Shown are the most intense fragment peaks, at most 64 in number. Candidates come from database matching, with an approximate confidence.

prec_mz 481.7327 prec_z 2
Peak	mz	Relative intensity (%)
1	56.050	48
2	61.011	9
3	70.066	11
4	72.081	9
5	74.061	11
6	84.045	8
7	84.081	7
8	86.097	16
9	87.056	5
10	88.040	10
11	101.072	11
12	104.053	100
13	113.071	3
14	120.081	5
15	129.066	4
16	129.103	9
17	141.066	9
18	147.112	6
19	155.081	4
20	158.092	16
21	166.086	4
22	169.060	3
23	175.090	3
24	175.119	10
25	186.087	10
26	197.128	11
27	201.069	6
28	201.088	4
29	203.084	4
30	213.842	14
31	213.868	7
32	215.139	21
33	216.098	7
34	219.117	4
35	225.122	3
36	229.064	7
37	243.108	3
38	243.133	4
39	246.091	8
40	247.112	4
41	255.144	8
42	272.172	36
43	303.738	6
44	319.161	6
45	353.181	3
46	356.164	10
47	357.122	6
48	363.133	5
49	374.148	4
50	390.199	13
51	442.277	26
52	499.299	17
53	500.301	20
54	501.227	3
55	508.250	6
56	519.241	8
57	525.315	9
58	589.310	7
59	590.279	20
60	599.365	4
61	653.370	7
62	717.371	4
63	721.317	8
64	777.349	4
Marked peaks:
mz,ion
175.119,y1+
272.172,y2+
442.277,y4+
589.310,y5+
717.371,y6+
246.091,b2+
374.148,b3+
158.092,y1-NH3+
255.144,y2-NH3+
525.315,y5-CH4SO+
653.370,y6-CH4SO+
229.064,b2-NH3+
357.122,b3-NH3+
70.066,immonium P
84.045,immonium Q-NH3
86.097,immonium L/I
87.056,immonium N
101.072,immonium Q
104.053,immonium M
Peptide call: MNQM(ox)GLPR
Probability: 0.99
Other contenders: none in contention
Molecular formula: C38H67N13O12S2
Precursor error: +3.6 ppm
Share of listed intensity explained: 44%
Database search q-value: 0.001
Protein: DNA-directed RNA polymerase subunit beta' (rpoC, A0A3F3H2A3)
Position in protein: 353-360
Species: Fructobacillus tropaeoli
Observed mass: 961.451 Da
Residues the ladder does not order: M1-N2, G5-L6

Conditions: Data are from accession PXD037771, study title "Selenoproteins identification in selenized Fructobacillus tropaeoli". This one is from Fructobacillus tropaeoli. The sample: strain: CRL 2034; material: cell-free extract; medium: MRSf; time: 24 h growth; extract: size-exclusion chromatography selenium peak fraction, trypsin digest. Digestion: trypsin. Instrument used: Q Exactive HF. Fragmentation used: HCD.